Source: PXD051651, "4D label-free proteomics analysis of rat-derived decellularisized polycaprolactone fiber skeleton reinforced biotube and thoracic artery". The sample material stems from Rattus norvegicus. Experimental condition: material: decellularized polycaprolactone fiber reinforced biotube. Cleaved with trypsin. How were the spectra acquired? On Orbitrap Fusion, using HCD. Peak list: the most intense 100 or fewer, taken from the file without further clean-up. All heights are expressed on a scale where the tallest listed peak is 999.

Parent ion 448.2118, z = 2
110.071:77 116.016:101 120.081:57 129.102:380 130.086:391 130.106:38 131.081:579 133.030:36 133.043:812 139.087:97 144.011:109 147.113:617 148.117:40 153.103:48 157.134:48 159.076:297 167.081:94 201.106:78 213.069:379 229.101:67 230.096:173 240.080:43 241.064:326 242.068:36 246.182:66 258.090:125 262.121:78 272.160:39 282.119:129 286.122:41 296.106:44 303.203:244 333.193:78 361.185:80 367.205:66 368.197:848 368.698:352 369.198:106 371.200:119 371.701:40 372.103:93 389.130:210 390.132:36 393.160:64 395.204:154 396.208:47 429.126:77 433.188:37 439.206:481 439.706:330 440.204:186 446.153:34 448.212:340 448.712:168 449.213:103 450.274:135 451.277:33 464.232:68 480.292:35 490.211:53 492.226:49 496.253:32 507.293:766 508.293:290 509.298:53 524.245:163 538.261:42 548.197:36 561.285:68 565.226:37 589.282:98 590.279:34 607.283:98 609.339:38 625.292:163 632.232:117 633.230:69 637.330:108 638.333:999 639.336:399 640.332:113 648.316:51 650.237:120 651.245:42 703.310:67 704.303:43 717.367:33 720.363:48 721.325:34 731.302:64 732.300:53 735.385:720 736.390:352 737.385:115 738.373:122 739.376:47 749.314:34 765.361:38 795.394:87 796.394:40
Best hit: C[+57.0215]PMGFGVK - 0.99
Modifications: carbamidomethylation on C1
Calculated monoisotopic mass: 894.4092 Da
Explained intensity: 69%
Backbone bonds with an ion: 7 of 7
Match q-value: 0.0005
Protein match: Biglycan (Bgn, P47853)
Taxon: Rattus norvegicus
Order not shown by the fragments: none
Peak identities: y6 (638.333), y7 2+ (368.197), a1 (133.043), y5 (507.293), y7 (735.385), y1 (147.113), p-H2O 2+ (439.206), y6 iso1 (639.336), y1-NH3 (130.086), y1-H2O (129.102), y7 2+ iso1 (368.698), y7 iso1 (736.390), p 2+ (448.212), p-H2O 2+ iso1 (439.706), y5 iso1 (508.293), y3 (303.203), b3 (389.130), p-H2O 2+ iso2 (440.204), a2 (230.096), p 2+ iso1 (448.712), y4 (450.274), b2 (258.090), b6 (650.237), b6-H2O (632.232), y7 2+ iso2 (369.198), p 2+ iso2 (449.213), int(PMGFGV) (589.282), int(GFGV) (361.185), int(PM-CO) (201.106), int(GFG) (262.121), b6-H2O iso1 (633.230), int(PM) (229.101), y2 (246.182), b7-H2O (731.302), int(MGFG) (393.160), Imm-F (120.081), int(PMGFG) (490.211), y5 iso2 (509.298), b7-H2O iso1 (732.300), b2-H2O (240.080), b6 iso1 (651.245), int(PMG) (286.122), y1 iso1 (148.117), y1-H2O iso1 (130.106), int(PMGF) (433.188), b3 iso1 (390.132), b4 (446.153), b7 (749.314), y4 iso1 (451.277)